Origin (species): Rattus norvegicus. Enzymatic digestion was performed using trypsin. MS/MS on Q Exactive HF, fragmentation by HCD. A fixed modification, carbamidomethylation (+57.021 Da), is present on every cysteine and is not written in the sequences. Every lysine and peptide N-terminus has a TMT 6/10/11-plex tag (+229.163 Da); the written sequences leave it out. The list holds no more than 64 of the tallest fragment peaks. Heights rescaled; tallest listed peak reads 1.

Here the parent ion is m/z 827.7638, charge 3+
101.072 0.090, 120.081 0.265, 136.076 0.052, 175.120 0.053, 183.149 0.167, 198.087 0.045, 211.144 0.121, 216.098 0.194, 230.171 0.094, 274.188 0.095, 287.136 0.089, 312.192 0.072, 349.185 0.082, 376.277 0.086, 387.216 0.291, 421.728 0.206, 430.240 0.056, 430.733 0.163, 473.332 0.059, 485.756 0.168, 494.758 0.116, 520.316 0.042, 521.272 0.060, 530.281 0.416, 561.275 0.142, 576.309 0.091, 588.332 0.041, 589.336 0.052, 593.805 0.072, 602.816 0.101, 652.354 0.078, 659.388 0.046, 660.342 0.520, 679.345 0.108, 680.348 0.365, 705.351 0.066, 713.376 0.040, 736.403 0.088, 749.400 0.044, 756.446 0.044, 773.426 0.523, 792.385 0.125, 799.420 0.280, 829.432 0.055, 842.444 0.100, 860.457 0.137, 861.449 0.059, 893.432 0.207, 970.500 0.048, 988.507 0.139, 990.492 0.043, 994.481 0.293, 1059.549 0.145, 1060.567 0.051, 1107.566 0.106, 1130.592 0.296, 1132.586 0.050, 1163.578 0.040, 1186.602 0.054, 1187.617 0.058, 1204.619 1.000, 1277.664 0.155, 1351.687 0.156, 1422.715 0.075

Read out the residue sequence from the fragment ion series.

The precursor appears at m/z 827.7638 with charge 3+; its neutral mass is 2480.270 Da.

y series, read from the C-terminus, starting from water plus a proton (19.018):
y1 175.120: +156.102 = R
y3 349.185: +174.065 = a mass that would fit S + S
y5 576.309: +227.124 = tentatively A + R, or L/I + N, or Q + V, order unknown
y6 705.351: +129.042 = E
y7 792.385: +87.034 = S
y8 893.432: +101.047 = T
y9 994.481: +101.049 = T
y10 1107.566: +113.085 = L/I
y11 1204.619: +97.053 = P
y12 1351.687: +147.068 = F
y13 1422.715: +71.028 = A
MH+ exceeds the last y ion by 1058.56, corresponding to an open gap

b ladder as read from the N-terminus, with a proton (1.007) as the base:
b(n) 561.275: +560.268 = an open gap
b(n) 660.342: +99.067 = V
b(n) 773.426: +113.084 = L/I
b(n) 860.457: +87.031 = S
b(n) 988.507: +128.050 = Q
b(n) 1059.549: +71.042 = A
b(n) 1130.592: +71.043 = A
b(n) 1277.664: +147.072 = F

These steps get as far as [560.268 Da]VLSQAAFPLTTSE[227.124 Da][174.065 Da]R, leaving the gaps open. L is written for L/I.

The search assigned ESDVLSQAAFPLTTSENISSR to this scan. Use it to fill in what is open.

The gap of 560.268 is [TMT6plex]-ESD, calculated 560.264.
The gap of 227.124 is NI, calculated 227.127.
The gap of 174.065 is SS, calculated 174.064.
Total: 2480.260 Da calculated, 2480.270 Da from the precursor.

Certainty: confident
Ion assignments: 175.120 = y1 | 349.185 = y3 | 576.309 = y5 | 705.351 = y6 | 792.385 = y7 | 893.432 = y8 | 994.481 = y9 | 1107.566 = y10 | 1204.619 = y11 | 602.816 = y11²⁺ | 1351.687 = y12 | 1422.715 = y13 | 679.345 = y19³⁺ | 561.275 = b3 | 660.342 = b4 | 773.426 = b5 | 860.457 = b6 | 988.507 = b7 | 1059.549 = b8 | 1130.592 = b9 | 1277.664 = b10 | 1186.602 = y11-H2O | 593.805 = y11-H2O²⁺ | 842.444 = b6-H2O | 970.500 = b7-H2O | 183.149 = int. PL-CO | 198.087 = int. SQ-H2O | 211.144 = int. PL | 216.098 = int. SQ | 287.136 = int. SQA | 312.192 = int. PLT | 101.072 = Q immonium | 120.081 = F immonium | 230.171 = whole tag